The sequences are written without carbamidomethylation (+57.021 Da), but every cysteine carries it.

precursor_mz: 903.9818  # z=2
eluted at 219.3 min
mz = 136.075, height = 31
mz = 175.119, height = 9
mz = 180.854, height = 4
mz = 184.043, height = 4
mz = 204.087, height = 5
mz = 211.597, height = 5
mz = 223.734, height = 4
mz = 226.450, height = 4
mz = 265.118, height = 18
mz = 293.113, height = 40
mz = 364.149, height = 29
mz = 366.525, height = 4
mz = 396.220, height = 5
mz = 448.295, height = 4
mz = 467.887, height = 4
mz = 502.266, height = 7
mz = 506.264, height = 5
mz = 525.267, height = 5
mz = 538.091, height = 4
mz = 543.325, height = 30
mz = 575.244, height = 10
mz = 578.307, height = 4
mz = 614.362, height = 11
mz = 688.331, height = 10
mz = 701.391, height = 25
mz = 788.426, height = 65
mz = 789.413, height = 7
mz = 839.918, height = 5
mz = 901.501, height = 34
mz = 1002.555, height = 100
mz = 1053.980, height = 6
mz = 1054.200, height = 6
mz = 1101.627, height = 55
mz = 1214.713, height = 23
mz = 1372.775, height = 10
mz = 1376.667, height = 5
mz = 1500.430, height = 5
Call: YEAAGTLVTLSSAPTAVR
Match confidence: high, 99%
Modified residues: none
Monoisotopic mass: 1805.9523 Da
Observed mass: 1805.949 Da
Order taken from the database: Y1-E2, G5-T6, P14-V17
Annotated peaks: 136.08 (imm. Y), 175.12 (y1), 265.12 (a2), 293.11 (b2), 364.15 (b3), 543.33 (y5), 575.24 (b6-H2O), 614.36 (y6), 688.33 (b7-H2O), 701.39 (y7), 788.43 (y8), 901.50 (y9), 1002.56 (y10), 1101.63 (y11), 1214.71 (y12), 1372.78 (y14)

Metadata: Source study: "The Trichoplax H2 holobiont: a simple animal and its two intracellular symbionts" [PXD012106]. The biological material was derived from Trichoplax sp. H2. Sample conditions: material: whole animals. Enzyme: trypsin. Data were collected with HCD fragmentation on Q Exactive.